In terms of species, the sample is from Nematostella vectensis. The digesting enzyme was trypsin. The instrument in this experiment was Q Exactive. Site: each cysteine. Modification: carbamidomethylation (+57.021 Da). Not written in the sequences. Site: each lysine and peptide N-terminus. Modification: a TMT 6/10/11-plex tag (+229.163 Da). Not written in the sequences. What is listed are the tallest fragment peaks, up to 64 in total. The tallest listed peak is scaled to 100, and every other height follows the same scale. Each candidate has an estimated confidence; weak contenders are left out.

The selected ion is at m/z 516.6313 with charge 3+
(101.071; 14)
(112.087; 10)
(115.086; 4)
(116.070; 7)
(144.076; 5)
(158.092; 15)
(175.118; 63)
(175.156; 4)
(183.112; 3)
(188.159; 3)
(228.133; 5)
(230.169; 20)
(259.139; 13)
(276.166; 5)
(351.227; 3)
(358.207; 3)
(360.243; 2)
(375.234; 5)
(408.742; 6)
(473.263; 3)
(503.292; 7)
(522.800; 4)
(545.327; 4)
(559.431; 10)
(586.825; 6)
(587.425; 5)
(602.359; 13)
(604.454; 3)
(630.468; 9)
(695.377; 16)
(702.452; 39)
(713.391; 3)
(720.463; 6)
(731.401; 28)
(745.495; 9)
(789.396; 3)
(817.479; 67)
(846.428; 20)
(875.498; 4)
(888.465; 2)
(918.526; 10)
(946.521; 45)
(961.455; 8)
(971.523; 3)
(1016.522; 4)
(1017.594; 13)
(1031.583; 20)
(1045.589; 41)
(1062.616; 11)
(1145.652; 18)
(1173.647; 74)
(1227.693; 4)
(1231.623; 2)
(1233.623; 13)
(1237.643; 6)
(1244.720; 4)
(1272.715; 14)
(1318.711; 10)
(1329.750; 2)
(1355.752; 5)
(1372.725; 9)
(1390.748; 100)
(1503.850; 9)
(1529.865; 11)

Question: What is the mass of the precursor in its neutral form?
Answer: Subtract 1.00728 from the m/z and multiply the result by 3: 1546.872 Da.

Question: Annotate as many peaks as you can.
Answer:
  101.071 immonium Q
  112.087 immonium R-17
  158.092 y1-17
  175.118 y1
  228.133 internal VQ
  230.169 cleaved tag
  259.139 y2-17
  276.166 y2
  358.207 y3-17
  375.234 y3
  503.292 y4
  559.431 a1
  587.425 b1
  602.359 y5
  702.452 b2
  713.391 y6-18
  731.401 y6
  817.479 b3
  846.428 y7
  918.526 a4
  946.521 b4
  961.455 y8
  1017.594 a5
  1045.589 b5
  1145.652 a6
  1173.647 b6
  1244.720 a7
  1272.715 b7
  1355.752 b8-18

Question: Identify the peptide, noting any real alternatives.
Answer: KDDEVQVTR
Match confidence: 99%

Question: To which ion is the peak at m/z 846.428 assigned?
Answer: The ion observed at m/z 846.428 is y7. It represents the last 7 residues (DEVQVTR), charge 1+.

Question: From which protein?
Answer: KOW domain-containing protein (NEMVEDRAFT_v1g236320, A7RGT2), residues 51 to 59.